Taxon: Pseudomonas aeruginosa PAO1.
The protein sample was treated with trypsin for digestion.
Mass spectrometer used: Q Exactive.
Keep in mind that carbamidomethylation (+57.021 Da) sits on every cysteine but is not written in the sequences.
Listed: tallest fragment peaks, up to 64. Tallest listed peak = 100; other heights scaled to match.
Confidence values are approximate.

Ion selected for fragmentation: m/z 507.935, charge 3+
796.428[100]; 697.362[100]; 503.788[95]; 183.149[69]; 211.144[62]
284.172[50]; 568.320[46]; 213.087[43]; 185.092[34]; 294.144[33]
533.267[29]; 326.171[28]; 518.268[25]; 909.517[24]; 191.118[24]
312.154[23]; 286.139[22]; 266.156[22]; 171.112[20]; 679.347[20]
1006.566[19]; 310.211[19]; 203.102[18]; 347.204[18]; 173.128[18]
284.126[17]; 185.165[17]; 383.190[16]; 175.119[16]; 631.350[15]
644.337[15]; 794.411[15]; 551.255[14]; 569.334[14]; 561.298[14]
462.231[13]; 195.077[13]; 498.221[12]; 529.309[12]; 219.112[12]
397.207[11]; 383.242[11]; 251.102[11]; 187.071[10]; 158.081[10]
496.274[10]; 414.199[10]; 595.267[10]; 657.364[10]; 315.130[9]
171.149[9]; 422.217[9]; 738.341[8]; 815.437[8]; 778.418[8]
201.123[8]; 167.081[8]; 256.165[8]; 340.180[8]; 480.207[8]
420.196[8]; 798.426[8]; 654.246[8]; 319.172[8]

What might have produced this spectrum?
ETVADPLVEGQVHK (0.99)

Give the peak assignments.
171.112 [internal-VA]; 173.128 [internal-TV-CO]; 183.149 [internal-PL-CO]; 187.071 [internal-AD]; 201.123 [internal-TV]; 203.102 [a2+]; 211.144 [internal-PL]; 213.087 [b2-H2O+]; 284.126 [internal-ADP]; 284.172 [y2+]; 286.139 [internal-VAD]; 310.211 [internal-PLV]; 312.154 [b3-H2O+]; 315.130 [internal-EGQ]; 326.171 [internal-DPL]; 340.180 [y6-H2O++]; 383.190 [b4-H2O+]; 383.242 [y3+]; 397.207 [internal-ADPL]; 414.199 [internal-VEGQ]; 422.217 [internal-GQVH]; 496.274 [internal-PLVEG]; 498.221 [b5-H2O+]; 503.788 [y9++]; 561.298 [y10++]; 568.320 [y5+]; 595.267 [b6-H2O+]; 679.347 [y6-H2O+]; 697.362 [y6+]; 778.418 [y7-H2O+]; 796.428 [y7+]; 909.517 [y8+]; 1006.566 [y9+]

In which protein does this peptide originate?
NADH-quinone oxidoreductase subunit B (nuoB, Q9I0K0), residues 23 to 36.

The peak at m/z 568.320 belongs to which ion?
Peak at m/z 568.320, assigned y5+: the last 5 residues (GQVHK), charge 1+.

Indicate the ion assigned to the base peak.
The peak at m/z 796.428 comes from y7+, that is, the last 7 residues (VEGQVHK), charge 1+.

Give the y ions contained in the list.
y2, y3, y5, y6, y7, y8, y9 and y10.